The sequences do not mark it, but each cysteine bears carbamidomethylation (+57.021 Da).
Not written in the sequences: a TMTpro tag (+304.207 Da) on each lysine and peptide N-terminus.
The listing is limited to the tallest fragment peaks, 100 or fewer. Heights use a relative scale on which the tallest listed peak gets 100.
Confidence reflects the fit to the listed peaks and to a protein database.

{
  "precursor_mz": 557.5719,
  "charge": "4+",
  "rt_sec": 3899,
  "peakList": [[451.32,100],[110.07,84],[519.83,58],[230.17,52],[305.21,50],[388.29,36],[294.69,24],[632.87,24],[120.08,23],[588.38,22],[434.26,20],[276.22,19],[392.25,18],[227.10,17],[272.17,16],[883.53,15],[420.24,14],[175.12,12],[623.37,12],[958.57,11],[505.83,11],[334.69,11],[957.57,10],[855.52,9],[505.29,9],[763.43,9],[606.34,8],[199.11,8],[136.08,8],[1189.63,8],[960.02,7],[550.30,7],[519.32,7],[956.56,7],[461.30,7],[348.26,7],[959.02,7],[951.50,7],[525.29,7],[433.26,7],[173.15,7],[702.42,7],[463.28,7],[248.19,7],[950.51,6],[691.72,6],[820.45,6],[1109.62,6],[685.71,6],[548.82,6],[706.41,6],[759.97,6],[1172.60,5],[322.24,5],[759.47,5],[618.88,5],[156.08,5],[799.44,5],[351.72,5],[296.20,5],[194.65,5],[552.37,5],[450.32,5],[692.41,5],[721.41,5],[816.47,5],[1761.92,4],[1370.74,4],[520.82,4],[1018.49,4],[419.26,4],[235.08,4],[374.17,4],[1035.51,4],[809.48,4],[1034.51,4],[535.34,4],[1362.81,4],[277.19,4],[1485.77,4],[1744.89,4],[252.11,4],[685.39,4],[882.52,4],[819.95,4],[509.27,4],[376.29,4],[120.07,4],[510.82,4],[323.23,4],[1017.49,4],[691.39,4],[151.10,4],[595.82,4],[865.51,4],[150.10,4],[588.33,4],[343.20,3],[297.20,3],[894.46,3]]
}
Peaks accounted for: 451.32 -> y1 +K, 588.38 -> y2 +H, 294.69 -> y2++, 702.42 -> y3 +N, 351.72 -> y3++, 816.47 -> y4 +N, 1189.63 -> y7 +PEF, 434.26 -> b1 +E, 505.29 -> b2 +A, 606.34 -> b3 +T, 519.83 -> b4++ +K, 632.87 -> b6++ +PE, 706.41 -> b7++ +F, 763.43 -> b8++ +N, 820.45 -> b9++ +N, 343.20 -> y3-NH3++, 799.44 -> y4-NH3, 1172.60 -> y7-NH3, 588.33 -> b3-H2O, 510.82 -> b4-H2O++, 199.11 -> int. PE-CO, 227.10 -> int. PE, 252.11 -> int. NH, 374.17 -> int. PEF, 110.07 -> imm H, 120.08 -> imm F, 305.21 -> cleaved tag
Candidate: EATKPEFNNHK
Probability correct: 99%
Modifications: only the fixed ones; Cleavages seen: 9 of 10; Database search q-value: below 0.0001; Organism: Homo sapiens; Order not fixed by the main ion series: P5-E6

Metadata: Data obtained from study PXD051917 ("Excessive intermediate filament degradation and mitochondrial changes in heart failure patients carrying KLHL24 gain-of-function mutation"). Species sampled: Homo sapiens. Digest: trypsin. Peptides were fragmented with HCD and the spectra were recorded on Orbitrap Exploris 480.